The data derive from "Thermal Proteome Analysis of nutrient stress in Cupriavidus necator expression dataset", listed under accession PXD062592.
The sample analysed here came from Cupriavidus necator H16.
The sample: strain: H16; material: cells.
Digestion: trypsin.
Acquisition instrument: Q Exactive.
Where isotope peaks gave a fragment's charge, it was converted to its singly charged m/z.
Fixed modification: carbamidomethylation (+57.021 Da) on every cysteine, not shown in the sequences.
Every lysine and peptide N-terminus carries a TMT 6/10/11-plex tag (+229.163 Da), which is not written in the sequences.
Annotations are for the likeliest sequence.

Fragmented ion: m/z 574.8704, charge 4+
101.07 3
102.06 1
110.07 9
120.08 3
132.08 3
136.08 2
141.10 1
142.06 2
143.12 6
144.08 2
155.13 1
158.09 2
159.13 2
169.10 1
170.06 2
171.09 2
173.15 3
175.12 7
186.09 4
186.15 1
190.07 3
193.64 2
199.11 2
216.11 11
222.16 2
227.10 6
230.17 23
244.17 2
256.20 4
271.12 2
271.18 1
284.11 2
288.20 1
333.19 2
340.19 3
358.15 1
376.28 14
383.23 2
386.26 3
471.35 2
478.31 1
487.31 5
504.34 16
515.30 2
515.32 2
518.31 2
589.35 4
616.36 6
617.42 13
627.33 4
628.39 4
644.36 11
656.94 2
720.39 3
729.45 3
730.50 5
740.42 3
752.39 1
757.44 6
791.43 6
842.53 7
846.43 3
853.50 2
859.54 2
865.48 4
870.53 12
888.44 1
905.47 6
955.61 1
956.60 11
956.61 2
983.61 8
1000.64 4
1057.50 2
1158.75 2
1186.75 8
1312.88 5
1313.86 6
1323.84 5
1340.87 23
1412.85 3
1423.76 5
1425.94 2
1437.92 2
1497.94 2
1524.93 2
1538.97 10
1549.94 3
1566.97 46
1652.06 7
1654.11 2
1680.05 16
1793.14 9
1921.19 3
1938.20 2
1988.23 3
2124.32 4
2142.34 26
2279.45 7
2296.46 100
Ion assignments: y1 at 376.28, y2 at 504.34, y3 at 617.42, y4 at 730.50, y5 at 859.54, y6 at 956.60, y7 at 1313.86, b1++ at 193.64, b2 at 515.32, b3 at 644.36, b4 at 757.44, b5 at 870.53, b6 at 983.61, b7 at 1340.87, b8 at 1437.92, b9 at 1566.97, b10 at 1680.05, b11 at 1793.14, b12 at 1921.19, y2-NH3 at 487.31, b3-NH3 at 627.33, b4-NH3 at 740.42, b5-NH3 at 853.50, b7-NH3 at 1323.84, b9-NH3 at 1549.94, a3 at 616.36, a4 at 729.45, a5 at 842.53, a7 at 1312.88, a9 at 1538.97, a10 at 1652.06, prec at 2296.46, internal PEI at 340.19, immonium Q at 101.07, immonium E at 102.06, tag ion at 230.17
Top hit: REELLIKPEILQK (very high, 99%)
Theoretical neutral mass: 2295.4498 Da; Intensity explained: 65%; Bonds covered: 12 of 12; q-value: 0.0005; Organism: Cupriavidus necator; Measured neutral mass: 2295.452 Da; Order taken from the database: none